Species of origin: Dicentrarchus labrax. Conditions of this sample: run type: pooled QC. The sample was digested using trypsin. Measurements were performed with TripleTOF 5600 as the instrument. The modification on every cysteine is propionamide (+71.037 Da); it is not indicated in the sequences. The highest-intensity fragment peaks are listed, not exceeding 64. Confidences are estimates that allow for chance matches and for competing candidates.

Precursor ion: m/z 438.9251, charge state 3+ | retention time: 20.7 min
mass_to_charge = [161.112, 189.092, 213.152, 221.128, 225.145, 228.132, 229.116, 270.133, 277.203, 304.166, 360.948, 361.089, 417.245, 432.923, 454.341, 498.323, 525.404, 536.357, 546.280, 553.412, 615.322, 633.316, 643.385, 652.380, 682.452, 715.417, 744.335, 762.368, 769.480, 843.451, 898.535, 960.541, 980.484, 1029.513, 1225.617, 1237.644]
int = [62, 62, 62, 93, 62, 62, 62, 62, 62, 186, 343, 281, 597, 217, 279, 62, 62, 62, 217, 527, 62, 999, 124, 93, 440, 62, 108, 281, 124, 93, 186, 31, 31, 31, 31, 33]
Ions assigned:
304.17  y2 +ER
417.25  y3 +L
546.28  y4 +E
633.32  y5 +S
762.37  y6 +E
454.34  b4
553.41  b5 +V
277.20  b5^2
682.45  b6 +E
769.48  b7 +S
898.54  b8 +E
615.32  y5-H2O
432.92  p-H2O^3
Best match: KLVIVESELER - 99%
Calculated monoisotopic mass: 1313.7555 Da; Error: -1.5 ppm; Bonds covered: 6 of 10; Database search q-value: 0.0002; Protein match: Tropomyosin alpha-1 chain (tpma, A0A8C4IJ64); Organism: Dicentrarchus labrax; Precursor neutral mass: 1313.753 Da